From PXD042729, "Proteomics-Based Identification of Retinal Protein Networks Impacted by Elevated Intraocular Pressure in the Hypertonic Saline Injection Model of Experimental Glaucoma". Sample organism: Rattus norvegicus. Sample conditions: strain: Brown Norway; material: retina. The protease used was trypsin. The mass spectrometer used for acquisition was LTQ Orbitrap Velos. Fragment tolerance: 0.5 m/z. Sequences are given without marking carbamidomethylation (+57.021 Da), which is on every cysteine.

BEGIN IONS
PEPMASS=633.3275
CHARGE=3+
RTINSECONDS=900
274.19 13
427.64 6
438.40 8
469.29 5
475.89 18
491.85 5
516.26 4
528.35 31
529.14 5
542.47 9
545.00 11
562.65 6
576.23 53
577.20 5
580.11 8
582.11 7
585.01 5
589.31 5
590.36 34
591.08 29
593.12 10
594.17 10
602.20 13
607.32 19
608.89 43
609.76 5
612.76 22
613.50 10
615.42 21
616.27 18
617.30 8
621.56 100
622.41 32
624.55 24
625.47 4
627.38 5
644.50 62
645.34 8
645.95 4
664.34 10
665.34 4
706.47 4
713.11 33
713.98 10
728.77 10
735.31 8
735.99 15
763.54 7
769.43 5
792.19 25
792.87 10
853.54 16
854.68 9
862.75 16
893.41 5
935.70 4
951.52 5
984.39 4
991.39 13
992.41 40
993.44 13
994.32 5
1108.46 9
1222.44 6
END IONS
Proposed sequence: LGEEINGEALESQQKPR
ID confidence: 95%
Calculated mass: 1896.9541 Da; Intensity explained: 27%; Protein: Exonuclease 3'-5' domain-containing protein 2 (Exd2, B2GUW4); Organism: Rattus norvegicus
Interpreted peaks: 528.35 -> y4, 593.12 -> y10++, 735.31 -> y13++, 542.47 -> b5, 713.11 -> b7, 862.75 -> b16++, 853.54 -> b16-H2O++, 612.76 -> b12-H2O++ or y11-H2O++, 621.56 -> b12++ or y11++, 627.38 -> parent-H2O+++, 713.98 -> b7 isotope